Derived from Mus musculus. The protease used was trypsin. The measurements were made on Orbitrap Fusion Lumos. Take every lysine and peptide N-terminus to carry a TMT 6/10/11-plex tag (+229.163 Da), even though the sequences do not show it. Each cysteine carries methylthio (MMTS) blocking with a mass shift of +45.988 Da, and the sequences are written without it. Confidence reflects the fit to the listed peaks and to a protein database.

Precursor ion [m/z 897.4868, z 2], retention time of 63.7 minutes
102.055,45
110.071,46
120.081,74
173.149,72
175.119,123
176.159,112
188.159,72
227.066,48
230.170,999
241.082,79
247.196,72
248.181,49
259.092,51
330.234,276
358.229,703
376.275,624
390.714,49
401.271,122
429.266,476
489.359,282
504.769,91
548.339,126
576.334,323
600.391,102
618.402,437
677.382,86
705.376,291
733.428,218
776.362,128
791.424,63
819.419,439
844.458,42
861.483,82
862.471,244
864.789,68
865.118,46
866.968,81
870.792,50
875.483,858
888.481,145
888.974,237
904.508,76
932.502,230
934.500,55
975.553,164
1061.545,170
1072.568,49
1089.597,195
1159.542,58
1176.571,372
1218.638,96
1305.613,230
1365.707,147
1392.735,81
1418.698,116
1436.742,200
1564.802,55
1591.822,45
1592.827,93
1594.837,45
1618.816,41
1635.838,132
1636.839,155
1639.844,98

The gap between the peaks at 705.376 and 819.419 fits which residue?
Delta = 114.043; match: asparagine (N) (residue mass 114.043).

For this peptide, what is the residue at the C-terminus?
It is lysine (K).

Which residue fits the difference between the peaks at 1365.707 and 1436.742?
Between the peaks lies a gap of 71.035, matching alanine (A), for which the residue mass is 71.037.

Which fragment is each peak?
y1 +K 376.275, y2 +I 489.359, y3 +E 618.402, y4 +D 733.428, y5 +E 862.471, y6 +I 975.553, y7 +N 1089.597, y8 +E 1218.638, y9 +F 1365.707, y10 +A 1436.742, b1 +Q 358.229, b2 +A 429.266, b3 +F 576.334, b4 +E 705.376, b5 +N 819.419, b6 +I 932.502, b7 +E 1061.545, b8 +D 1176.571, b9 +E 1305.613, b10 +I 1418.698, y3-H2O 600.391, y5-H2O 844.458, y7-NH3 1072.568, b8-NH3 1159.542, a1 330.234, a2 401.271, a3 548.339, a4 677.382, a5 791.424, a6 904.508, precursor-H2O^2 888.481, precursor-NH3^2 888.974, immonium E 102.055, immonium F 120.081, intact tag 230.170

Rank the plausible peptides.
QAFENIEDEIK (prob. 99%)

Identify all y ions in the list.
y1, y2, y3, y4, y5, y6, y7, y8, y9 and y10.

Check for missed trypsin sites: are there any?
No, none.

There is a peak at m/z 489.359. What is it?
m/z 489.359 is assigned as y2, that is, the last 2 residues (IK), charge 1+.

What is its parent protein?
Calsequestrin-1 (Casq1, O09165), residues 171 to 181.